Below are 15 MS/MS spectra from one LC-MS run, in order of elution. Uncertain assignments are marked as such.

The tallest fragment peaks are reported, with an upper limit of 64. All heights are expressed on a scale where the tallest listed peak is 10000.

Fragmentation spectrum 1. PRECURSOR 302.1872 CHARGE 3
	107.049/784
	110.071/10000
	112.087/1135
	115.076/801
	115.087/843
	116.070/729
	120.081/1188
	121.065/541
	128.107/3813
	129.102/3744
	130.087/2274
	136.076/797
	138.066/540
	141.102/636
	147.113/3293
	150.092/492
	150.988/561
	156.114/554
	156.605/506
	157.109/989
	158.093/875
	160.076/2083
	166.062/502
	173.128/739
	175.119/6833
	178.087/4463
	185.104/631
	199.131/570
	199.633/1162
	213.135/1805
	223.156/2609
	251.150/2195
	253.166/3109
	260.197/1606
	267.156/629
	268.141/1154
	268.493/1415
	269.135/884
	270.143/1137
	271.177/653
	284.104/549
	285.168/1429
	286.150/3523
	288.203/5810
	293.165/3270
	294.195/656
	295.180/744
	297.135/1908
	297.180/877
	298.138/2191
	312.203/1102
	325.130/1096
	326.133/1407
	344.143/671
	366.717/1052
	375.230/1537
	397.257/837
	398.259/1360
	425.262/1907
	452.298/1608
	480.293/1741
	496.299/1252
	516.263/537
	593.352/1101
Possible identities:
- [Acetyl]-LRPAHIR	probable
PTMs: acetylation on the N-terminus
Calculated mass: 903.5403 Da
Backbone bonds with an ion: 6 of 6
Matched peaks: H immonium = 110.071 | y1 = 175.119 | y2 = 288.203 | a1 = 128.107 | y3 = 425.262 | y3^2+ = 213.135 | b4 = 480.293 | a4 = 452.298 | y6^2+ = 375.230 | y4 = 496.299 | R-NH3 immonium = 112.087 | b2 = 312.203 | y5 = 593.352 | y6-NH3^2+ = 366.717 | y1-H2O = 157.109 | y5^2+ = 297.180 | y1-NH3 = 158.093 | b2-NH3 = 295.180 | b2-H2O = 294.195 | y2-NH3 = 271.177 | b2^2+ = 156.605

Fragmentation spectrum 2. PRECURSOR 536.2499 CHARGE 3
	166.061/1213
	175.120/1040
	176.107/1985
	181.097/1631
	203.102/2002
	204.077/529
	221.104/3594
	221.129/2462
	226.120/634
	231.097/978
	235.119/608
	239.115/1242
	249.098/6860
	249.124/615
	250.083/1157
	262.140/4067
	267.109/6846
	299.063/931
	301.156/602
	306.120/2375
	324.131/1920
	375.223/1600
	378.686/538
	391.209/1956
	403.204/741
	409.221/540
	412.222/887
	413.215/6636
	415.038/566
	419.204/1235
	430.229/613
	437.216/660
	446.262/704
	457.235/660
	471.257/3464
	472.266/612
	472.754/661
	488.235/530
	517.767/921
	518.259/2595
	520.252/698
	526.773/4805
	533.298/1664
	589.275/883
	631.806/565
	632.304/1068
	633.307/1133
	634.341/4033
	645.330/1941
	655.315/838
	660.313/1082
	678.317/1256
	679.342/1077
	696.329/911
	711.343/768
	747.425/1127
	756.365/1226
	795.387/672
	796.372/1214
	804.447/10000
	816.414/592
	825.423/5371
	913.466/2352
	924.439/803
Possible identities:
- TENPDHPHYQAAAR	favoured
Matched peaks: y8 = 913.466 | a2 = 203.102 | y1 = 175.120 | b2 = 231.097 | y8^2+ = 457.235 | y7 = 816.414 | y11^2+ = 631.806

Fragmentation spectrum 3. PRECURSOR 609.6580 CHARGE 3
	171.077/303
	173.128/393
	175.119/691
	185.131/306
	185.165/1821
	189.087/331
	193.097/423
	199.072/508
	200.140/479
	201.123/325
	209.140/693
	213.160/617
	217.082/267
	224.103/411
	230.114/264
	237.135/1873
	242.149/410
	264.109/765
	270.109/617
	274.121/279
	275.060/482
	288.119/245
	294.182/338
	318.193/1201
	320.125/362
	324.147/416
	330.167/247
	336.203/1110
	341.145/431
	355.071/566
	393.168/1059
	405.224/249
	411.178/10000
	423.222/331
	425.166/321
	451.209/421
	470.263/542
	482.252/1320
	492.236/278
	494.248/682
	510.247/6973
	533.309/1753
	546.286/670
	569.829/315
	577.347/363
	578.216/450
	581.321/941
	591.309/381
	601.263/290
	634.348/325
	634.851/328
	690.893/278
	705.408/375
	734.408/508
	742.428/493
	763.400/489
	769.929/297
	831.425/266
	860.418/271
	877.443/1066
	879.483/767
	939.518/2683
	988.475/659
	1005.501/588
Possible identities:
- ESAASLEAKPHQAIAFR isolated at M+1	secure
PTMs: none
Calculated mass: 1824.9482 Da
Backbone bonds with an ion: 10 of 16
Matched peaks: y8 = 939.518 | y1 = 175.119 | b3-H2O = 270.109 | y8^2+ = 470.263 | y13^2+ = 734.408 | b2-H2O = 199.072 | b4-H2O = 341.145 | y6 = 705.408 | y5 = 577.347 | a2 = 189.087 | y11^2+ iso1 = 634.851 | y11^2+ = 634.348 | y10^2+ = 569.829 | y14^2+ = 769.929 | y12^2+ = 690.893 | b2 = 217.082 | b3 = 288.119

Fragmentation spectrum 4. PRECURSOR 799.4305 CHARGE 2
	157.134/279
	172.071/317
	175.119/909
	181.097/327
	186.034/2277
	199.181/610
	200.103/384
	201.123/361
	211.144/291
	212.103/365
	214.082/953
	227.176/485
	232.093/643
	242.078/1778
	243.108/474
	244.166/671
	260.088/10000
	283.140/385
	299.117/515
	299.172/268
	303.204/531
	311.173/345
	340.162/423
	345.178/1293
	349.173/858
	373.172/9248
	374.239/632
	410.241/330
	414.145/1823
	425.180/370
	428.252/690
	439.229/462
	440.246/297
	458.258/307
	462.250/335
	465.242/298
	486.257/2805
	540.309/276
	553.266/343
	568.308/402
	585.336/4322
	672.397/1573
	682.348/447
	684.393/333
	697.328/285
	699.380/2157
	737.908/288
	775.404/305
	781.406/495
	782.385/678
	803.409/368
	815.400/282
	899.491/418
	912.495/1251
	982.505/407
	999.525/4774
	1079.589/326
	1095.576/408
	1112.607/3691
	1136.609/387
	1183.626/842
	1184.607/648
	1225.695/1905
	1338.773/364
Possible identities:
- [Carbamidomethyl]-SDIIISNVNPNAGVK	favoured
Matched peaks: b2 = 260.088 | b3 = 373.172 | y10 = 999.525 | y6 = 585.336 | y11 = 1112.607 | b4 = 486.257 | y7 = 699.380 | y12 = 1225.695 | b2-H2O = 242.078 | a3 = 345.178 | y9 = 912.495 | int IISN = 428.252 | a2 = 232.093 | y4 = 374.239 | int II-CO = 199.181 | y3 = 303.204 | int II = 227.176 | int NAG = 243.108 | int PNAGV = 439.229 | y7-NH3 = 682.348 | int PNAG = 340.162 | b8 = 899.491 | y11-NH3 = 1095.576 | y10-NH3 = 982.505 | y6-NH3 = 568.308 | int PNA = 283.140 | int NP = 212.103 | y13 = 1338.773 | int IS = 201.123 | int VNP = 311.173

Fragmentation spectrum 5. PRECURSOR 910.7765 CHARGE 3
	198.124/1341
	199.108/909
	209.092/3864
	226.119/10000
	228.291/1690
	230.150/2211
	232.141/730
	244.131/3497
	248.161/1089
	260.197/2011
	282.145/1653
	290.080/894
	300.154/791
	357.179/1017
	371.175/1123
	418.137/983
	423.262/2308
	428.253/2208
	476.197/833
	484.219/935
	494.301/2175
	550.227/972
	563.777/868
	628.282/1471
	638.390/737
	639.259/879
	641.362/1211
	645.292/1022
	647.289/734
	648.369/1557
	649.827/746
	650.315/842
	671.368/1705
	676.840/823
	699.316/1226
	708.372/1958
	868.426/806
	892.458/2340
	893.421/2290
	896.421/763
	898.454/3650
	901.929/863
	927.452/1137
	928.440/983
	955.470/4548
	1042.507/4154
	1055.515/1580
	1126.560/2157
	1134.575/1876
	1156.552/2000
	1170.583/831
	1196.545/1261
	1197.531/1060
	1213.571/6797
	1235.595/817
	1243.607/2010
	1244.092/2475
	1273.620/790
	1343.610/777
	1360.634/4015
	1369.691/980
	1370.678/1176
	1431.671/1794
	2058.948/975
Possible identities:
- DKPTTKPIC[Carbamidomethyl]EQAFGNSGPC[Carbamidomethyl]FAYIK isolated at M+1	secure
PTMs: carbamidomethylation on C9 and carbamidomethylation on C19
Calculated mass: 2728.2989 Da
Backbone bonds with an ion: 14 of 23
Matched peaks: b2-H2O = 226.119 | y11 = 1213.571 | y8 = 955.470 | y9 = 1042.507 | y12 = 1360.634 | y7 = 898.454 | b2 = 244.131 | y3 = 423.262 | int TK = 230.150 | int KPTT = 428.253 | y4 = 494.301 | y2 = 260.197 | y22^2+ = 1243.607 | y10 = 1156.552 | y13 = 1431.671 | b6 = 671.368 | int PTT-H2O = 282.145 | int PIC[Carbamidomethyl]EQ = 628.282 | y11-NH3 = 1196.545 | int PIC[Carbamidomethyl]EQA = 699.316 | y5 = 641.362 | int PIC[Carbamidomethyl] = 371.175 | int C[Carbamidomethyl]EQ = 418.137 | b12 = 1369.691 | y18 = 2058.948 | int PT = 199.108 | int C[Carbamidomethyl]E = 290.080 | int PC[Carbamidomethyl]FAY = 639.259 | int PC[Carbamidomethyl]FA = 476.197 | b10 = 1170.583 | b12-NH3^2+ = 676.840 | int PTT = 300.154 | y12-NH3 = 1343.610 | b11^2+ = 649.827 | int PTTKPI = 638.390

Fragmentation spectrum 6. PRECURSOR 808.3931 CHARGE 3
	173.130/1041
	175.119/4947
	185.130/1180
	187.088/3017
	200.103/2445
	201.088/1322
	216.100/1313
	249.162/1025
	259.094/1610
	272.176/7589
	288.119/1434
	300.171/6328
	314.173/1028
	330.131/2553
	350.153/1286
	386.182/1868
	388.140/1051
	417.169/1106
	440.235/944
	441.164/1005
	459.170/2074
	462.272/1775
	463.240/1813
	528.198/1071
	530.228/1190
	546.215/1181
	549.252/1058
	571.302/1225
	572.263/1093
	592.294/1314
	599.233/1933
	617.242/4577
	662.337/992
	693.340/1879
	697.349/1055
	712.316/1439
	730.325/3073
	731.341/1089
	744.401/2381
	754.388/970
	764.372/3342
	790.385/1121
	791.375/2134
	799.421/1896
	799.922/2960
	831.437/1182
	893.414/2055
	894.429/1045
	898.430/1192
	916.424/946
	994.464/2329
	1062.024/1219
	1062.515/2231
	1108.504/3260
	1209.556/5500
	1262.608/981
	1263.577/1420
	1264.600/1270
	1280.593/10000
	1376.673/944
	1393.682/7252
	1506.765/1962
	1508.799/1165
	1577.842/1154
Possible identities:
- IWSAEEEAIIATNTEATEC[Carbamidomethyl]KR isolated at M+1	secure
PTMs: carbamidomethylation on C19
Calculated mass: 2421.1482 Da
Backbone bonds with an ion: 13 of 20
Matched peaks: y11 = 1280.593 | a2 = 272.176 | y12 = 1393.682 | b2 = 300.171 | y10 = 1209.556 | y1 = 175.119 | y6 = 764.372 | y9 = 1108.504 | int AEE = 330.131 | y8 = 994.464 | int AEEE = 459.170 | y7 = 893.414 | y13 = 1506.765 | y5 = 693.340 | y3 = 463.240 | int EE = 259.094 | int SAE = 288.119 | y11-NH3 = 1263.577 | int AE = 201.088 | y4 = 592.294 | int TN = 216.100 | int AI = 185.130 | y12^2+ = 697.349 | int EAI = 314.173 | b4-H2O = 440.235 | y12-NH3 = 1376.673

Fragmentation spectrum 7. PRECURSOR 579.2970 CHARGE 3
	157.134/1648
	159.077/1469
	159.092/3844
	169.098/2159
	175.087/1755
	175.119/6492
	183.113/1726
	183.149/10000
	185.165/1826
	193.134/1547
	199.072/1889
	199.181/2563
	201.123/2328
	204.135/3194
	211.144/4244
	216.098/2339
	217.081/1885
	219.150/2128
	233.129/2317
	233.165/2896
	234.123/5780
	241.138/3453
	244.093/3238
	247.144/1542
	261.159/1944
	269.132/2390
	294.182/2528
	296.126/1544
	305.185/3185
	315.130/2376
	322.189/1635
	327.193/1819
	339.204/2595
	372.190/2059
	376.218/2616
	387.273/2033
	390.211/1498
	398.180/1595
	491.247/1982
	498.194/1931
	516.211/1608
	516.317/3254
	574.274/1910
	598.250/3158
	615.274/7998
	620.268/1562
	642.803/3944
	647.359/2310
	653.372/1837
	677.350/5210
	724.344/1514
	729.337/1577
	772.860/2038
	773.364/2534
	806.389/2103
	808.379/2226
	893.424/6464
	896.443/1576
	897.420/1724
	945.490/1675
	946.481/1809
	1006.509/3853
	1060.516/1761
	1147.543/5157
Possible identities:
- NEASNVILSEVSDATGK isolated at M+2	probable
PTMs: none
Calculated mass: 1732.8479 Da
Backbone bonds with an ion: 12 of 16
Matched peaks: b6 = 615.274 | y9 = 893.424 | y7 = 677.350 | y10 = 1006.509 | b2 = 244.093 | y2 = 204.135 | y3 = 305.185 | b6-NH3 = 598.250 | y4 = 376.218 | b3 = 315.130 | a2 = 216.098 | y8 = 806.389 | int ASNV = 372.190 | y5 = 491.247 | b5-H2O = 498.194 | b5 = 516.211

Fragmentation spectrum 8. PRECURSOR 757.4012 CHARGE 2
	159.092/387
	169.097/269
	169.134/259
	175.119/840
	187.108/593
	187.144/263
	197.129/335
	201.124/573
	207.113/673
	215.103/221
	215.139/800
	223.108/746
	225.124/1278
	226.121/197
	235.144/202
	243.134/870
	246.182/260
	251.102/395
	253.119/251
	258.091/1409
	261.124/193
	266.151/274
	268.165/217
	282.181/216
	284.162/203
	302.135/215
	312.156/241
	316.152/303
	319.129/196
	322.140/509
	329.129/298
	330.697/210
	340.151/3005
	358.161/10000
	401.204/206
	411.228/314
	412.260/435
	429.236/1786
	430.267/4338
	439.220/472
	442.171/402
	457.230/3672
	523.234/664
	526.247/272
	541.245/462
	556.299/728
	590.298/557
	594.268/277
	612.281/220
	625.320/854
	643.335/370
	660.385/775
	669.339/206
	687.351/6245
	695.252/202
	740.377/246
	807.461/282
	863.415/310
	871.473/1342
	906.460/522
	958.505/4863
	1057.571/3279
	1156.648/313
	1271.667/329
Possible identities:
- [Acetyl]-LSDVVSIAPC[Carbamidomethyl]PSVK	probable
PTMs: acetylation on the N-terminus and carbamidomethylation on C10
Calculated mass: 1512.7858 Da
Backbone bonds with an ion: 9 of 13
Matched peaks: b3 = 358.161 | y6 = 687.351 | y9 = 958.505 | y4 = 430.267 | b4 = 457.230 | y10 = 1057.571 | b3-H2O = 340.151 | a4 = 429.236 | int PC[Carbamidomethyl] = 258.091 | y8 = 871.473 | b2-H2O = 225.124 | b2 = 243.134 | b6-H2O = 625.320 | a2 = 215.139 | b5 = 556.299 | int VS = 187.108 | int SI = 201.124 | y5 = 590.298 | b4-H2O = 439.220 | int PC[Carbamidomethyl]PSV = 541.245 | y4-H2O = 412.260 | b6 = 643.335 | y12 = 1271.667 | y11 = 1156.648 | int APC[Carbamidomethyl] = 329.129 | int PSV-H2O = 266.151 | int AP = 169.097 | y2 = 246.182 | y7-H2O = 740.377 | int DV = 215.103 | int IAP = 282.181 | int SDV = 302.135 | int SDVV = 401.204 | y6-H2O = 669.339 | int PSV = 284.162

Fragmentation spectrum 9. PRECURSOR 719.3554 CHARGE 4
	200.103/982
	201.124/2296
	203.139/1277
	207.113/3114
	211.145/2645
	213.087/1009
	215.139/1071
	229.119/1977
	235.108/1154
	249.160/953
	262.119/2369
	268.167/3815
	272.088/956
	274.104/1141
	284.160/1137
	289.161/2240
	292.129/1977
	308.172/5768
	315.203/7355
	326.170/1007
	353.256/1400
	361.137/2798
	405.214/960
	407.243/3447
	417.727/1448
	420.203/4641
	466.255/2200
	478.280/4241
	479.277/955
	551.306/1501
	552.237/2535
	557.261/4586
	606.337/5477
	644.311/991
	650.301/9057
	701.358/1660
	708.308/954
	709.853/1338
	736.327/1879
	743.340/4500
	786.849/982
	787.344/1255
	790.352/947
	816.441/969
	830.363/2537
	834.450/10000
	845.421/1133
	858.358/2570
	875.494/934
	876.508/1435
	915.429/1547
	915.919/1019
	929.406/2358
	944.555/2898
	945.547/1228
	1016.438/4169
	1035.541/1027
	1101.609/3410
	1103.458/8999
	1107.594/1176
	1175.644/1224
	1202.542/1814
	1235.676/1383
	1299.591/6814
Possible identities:
- GHLVAQLDPLGISTGDPVSSADWHGGMR isolated at M+1	secure
PTMs: none
Calculated mass: 2872.3926 Da
Backbone bonds with an ion: 20 of 27
Matched peaks: b8 = 834.450 | y12^2+ = 650.301 | y10 = 1103.458 | y12 = 1299.591 | b3 = 308.172 | b6 = 606.337 | y4 = 420.203 | y5 = 557.261 | y6 = 743.340 | b5 = 478.280 | y9 = 1016.438 | int PLG = 268.167 | b4 = 407.243 | b11 = 1101.609 | int STGD = 361.137 | int PL = 211.145 | y7 = 858.358 | y16^2+ = 830.363 | y10^2+ = 552.237 | y8 = 929.406 | int IS = 201.124 | b9^2+ = 466.255 | int LD = 229.119 | y14^2+ = 736.327 | y11 = 1202.542 | y18^2+ = 915.429 | b11^2+ = 551.306 | b8^2+ = 417.727 | y15^2+ iso1 = 787.344 | int TGD = 274.104 | int PVS = 284.160 | int DP = 213.087 | int LDP = 326.170 | int AQ = 200.103 | y15^2+ = 786.849 | b8-H2O = 816.441

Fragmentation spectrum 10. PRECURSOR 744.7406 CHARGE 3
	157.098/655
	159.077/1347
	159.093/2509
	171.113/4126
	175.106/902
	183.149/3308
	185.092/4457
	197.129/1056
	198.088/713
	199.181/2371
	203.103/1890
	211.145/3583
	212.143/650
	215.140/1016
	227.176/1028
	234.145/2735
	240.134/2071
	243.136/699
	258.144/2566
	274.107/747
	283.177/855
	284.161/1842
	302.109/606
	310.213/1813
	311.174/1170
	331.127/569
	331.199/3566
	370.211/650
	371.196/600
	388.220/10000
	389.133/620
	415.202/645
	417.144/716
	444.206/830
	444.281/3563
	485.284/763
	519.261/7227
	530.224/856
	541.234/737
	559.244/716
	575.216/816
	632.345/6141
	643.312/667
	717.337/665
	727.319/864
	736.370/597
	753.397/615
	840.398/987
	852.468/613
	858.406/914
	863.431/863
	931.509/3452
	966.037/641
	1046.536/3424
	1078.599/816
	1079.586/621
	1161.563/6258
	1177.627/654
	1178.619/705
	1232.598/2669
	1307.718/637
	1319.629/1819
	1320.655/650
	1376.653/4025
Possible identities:
- TTVPIVWQEVYDEKVPISK isolated at M+1	favoured
Matched peaks: b2-H2O = 185.092 | y4 = 444.281 | y2 = 234.145 | W immonium = 159.093 | b2 = 203.103 | b3-H2O = 284.161 | a2 = 175.106 | y10 = 1177.627

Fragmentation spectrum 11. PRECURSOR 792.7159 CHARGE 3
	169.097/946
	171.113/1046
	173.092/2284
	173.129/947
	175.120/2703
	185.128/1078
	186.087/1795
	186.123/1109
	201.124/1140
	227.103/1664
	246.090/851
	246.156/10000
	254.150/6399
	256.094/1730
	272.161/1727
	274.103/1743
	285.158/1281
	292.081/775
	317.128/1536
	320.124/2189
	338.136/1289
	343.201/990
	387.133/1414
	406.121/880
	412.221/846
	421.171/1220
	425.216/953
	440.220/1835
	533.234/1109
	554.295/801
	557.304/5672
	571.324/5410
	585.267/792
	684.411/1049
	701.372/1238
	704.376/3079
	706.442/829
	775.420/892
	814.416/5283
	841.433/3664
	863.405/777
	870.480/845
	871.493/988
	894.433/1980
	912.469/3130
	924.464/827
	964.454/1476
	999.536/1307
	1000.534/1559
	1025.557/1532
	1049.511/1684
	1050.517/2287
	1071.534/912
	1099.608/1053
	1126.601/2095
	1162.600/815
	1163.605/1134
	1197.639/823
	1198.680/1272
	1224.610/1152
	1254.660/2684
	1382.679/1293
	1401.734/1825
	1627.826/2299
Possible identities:
- ATVANMC[Carbamidomethyl]PEFGATLAHFPVDAR isolated at M+1	secure
PTMs: carbamidomethylation on C7
Calculated mass: 2374.1198 Da
Backbone bonds with an ion: 16 of 21
Matched peaks: y2 = 246.156 | b3-H2O = 254.150 | y5 = 557.304 | y15^2+ = 814.416 | y7 = 841.433 | y8 = 912.469 | y6 = 704.376 | y1 = 175.120 | y12 = 1254.660 | y15 = 1627.826 | b2 = 173.092 | y10 = 1126.601 | y16^2+ = 894.433 | b5-NH3 = 440.220 | y13 = 1401.734 | int AN = 186.087 | b3 = 272.161 | int PE = 227.103 | int ANM = 317.128 | y9 = 1025.557 | int C[Carbamidomethyl]PE = 387.133 | int VAN = 285.158 | y13^2+ = 701.372 | int TV = 201.124 | int LA = 185.128 | int VA = 171.113 | b4 = 343.201 | int TV-CO = 173.129 | int NMC[Carbamidomethyl] = 406.121 | int NM = 246.090 | y11 = 1197.639 | int MC[Carbamidomethyl] = 292.081

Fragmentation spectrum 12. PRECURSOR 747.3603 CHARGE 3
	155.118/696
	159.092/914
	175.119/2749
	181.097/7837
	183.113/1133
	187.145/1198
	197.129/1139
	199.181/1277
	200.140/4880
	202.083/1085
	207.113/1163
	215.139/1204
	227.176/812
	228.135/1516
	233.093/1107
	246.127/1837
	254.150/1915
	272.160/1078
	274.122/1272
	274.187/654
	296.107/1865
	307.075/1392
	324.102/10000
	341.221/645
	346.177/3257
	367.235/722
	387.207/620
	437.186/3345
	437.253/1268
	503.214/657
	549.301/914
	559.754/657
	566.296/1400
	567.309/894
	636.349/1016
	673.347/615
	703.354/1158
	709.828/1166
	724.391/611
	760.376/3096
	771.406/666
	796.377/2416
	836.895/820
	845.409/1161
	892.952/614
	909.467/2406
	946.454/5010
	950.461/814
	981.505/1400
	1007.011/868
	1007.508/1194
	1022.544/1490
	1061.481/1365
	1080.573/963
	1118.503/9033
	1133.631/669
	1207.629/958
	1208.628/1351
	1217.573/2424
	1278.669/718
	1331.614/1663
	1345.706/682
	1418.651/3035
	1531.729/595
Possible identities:
- YC[Carbamidomethyl]LLGTLSNVGDWGHEYVR isolated at M+1	secure
PTMs: carbamidomethylation on C2
Calculated mass: 2238.0528 Da
Backbone bonds with an ion: 16 of 18
Matched peaks: b2 = 324.102 | y9 = 1118.503 | y7 = 946.454 | b3 = 437.186 | y6 = 760.376 | y12 = 1418.651 | y1 = 175.119 | y10 = 1217.573 | int LGT-H2O = 254.150 | a2 = 296.107 | int C[Carbamidomethyl]L-CO = 246.127 | y11 = 1331.614 | y4 = 566.296 | y8 = 1061.481 | int LL-CO = 199.181 | int C[Carbamidomethyl]L = 274.122 | y3 = 437.253 | int TL = 215.139 | int TL-CO = 187.145 | y12^2+ = 709.828 | y15^2+ = 845.409 | y5 = 703.354 | int TL-H2O = 197.129 | int SN = 202.083 | int LGT = 272.160 | W immonium = 159.092 | y15-NH3^2+ = 836.895 | int LL = 227.176 | y9^2+ = 559.754 | y2 = 274.187 | int C[Carbamidomethyl]LL = 387.207 | y13 = 1531.729

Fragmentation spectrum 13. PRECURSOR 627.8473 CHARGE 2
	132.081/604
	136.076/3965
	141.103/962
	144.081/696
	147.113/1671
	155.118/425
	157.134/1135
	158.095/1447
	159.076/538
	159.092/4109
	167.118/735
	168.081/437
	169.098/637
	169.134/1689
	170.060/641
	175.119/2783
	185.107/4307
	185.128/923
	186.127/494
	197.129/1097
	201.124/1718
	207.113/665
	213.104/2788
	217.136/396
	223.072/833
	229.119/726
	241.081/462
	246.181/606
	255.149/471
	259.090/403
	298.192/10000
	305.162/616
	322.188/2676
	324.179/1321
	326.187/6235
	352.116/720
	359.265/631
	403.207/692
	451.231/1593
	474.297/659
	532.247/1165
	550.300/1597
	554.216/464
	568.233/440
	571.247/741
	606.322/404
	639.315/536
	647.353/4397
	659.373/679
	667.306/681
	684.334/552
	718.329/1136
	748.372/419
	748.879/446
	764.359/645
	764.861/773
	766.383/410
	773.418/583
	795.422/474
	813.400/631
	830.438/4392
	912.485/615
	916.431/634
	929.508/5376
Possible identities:
- [Delta:H(2)C(2)]-LWVGNGQDIVK	favoured
Matched peaks: a2 = 298.192 | b2 = 326.187 | y9 = 929.508 | y8 = 830.438 | W immonium = 159.092 | int DI-CO = 201.124 | y1 = 147.113 | int DI = 229.119 | y6 = 659.373 | y4 = 474.297 | y3 = 359.265 | y9-NH3 = 912.485 | y2 = 246.181 | y7 = 773.418

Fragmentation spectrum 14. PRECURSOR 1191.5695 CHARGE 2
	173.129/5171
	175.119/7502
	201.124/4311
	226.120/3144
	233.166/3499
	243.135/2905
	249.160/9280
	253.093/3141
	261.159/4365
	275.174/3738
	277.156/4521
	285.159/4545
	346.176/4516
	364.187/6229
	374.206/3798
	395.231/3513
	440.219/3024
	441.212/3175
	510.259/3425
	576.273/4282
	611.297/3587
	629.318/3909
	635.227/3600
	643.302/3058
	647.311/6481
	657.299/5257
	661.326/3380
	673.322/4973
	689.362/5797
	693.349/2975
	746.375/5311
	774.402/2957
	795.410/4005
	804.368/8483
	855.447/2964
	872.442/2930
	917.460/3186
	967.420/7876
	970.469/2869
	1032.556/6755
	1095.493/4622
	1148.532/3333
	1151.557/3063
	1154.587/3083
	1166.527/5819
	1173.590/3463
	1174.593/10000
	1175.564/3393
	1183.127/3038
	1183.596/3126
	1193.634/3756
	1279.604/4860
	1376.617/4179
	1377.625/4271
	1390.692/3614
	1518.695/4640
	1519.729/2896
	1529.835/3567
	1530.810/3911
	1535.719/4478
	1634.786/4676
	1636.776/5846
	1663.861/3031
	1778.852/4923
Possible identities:
- [Acetyl]-LFGTDAVFLSFGDDKGFDFNK	outside chance
Matched peaks: b6 = 647.311 | y14 = 1636.776 | b7 = 746.375 | b2-H2O = 285.159 | y2 = 261.159 | b5 = 576.273 | y12 iso1 = 1377.625 | y12 = 1376.617 | a2 = 275.174 | y7 = 855.447 | y8 = 970.469

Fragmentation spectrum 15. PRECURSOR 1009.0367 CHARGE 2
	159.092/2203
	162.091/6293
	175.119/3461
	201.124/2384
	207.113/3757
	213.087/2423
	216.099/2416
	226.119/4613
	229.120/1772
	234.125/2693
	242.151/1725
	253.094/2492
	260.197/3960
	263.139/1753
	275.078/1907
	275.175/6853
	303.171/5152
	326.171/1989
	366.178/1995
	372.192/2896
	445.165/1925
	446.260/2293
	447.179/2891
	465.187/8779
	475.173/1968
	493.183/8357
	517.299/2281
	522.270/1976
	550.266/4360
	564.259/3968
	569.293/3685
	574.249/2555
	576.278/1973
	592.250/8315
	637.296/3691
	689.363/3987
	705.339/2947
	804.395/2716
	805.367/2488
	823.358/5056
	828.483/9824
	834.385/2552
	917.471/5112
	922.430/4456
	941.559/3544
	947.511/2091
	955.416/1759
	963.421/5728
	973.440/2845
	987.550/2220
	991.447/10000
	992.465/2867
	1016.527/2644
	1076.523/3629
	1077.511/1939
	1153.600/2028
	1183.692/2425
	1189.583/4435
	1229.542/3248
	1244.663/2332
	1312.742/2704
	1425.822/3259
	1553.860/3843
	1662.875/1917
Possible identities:
- HDAFVLEEILPTLAADLK, carrying a sodium ion in place of a proton (+21.982 Da) at an undetermined site	probable
Matched peaks: y8 = 828.483 | a4 = 465.187 | b4 = 493.183 | b5 = 592.250 | b8 = 963.421 | b10 = 1189.583 | a5 = 564.259 | y2 = 260.197 | int PTLAAD = 569.293 | b9 = 1076.523 | y9 = 941.559 | y13 = 1425.822 | b6 = 705.339 | y12 = 1312.742 | b5-H2O = 574.249 | b7 = 834.385 | y11 = 1183.692 | y4 = 446.260 | y5 = 517.299 | b4-H2O = 475.173 | b2 = 275.078

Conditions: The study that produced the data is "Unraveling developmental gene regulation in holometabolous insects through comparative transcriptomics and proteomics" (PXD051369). The specimen is from Bombyx mori. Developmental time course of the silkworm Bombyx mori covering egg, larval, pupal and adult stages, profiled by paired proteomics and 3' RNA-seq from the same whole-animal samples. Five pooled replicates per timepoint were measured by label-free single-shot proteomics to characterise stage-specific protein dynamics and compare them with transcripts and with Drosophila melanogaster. Sample details: material: whole animal; time: egg, freshly laid (white); stage: egg. The peptides result from digestion with trypsin. Fragmentation: HCD; instrument: Orbitrap Exploris 480.